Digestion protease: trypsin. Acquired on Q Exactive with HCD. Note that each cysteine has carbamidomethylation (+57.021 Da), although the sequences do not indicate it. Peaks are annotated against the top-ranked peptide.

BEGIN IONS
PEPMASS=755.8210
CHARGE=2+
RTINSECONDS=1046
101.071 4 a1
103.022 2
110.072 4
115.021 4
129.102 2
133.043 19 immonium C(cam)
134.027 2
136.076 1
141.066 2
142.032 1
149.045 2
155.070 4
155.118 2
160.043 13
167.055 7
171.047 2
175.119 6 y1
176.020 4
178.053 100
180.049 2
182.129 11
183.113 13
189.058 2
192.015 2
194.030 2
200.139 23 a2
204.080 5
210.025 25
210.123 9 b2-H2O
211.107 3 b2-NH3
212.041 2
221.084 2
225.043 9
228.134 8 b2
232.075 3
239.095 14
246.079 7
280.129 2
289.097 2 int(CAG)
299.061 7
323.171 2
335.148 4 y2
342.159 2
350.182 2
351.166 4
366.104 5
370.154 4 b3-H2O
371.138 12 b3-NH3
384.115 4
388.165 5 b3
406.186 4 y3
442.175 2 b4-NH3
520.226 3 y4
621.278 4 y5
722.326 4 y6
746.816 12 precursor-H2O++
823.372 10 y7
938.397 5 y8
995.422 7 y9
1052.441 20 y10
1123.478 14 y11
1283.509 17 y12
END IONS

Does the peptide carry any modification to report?
No modification to report.

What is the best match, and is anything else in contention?
QVCAGGDTTTNACR
Confidence: 99%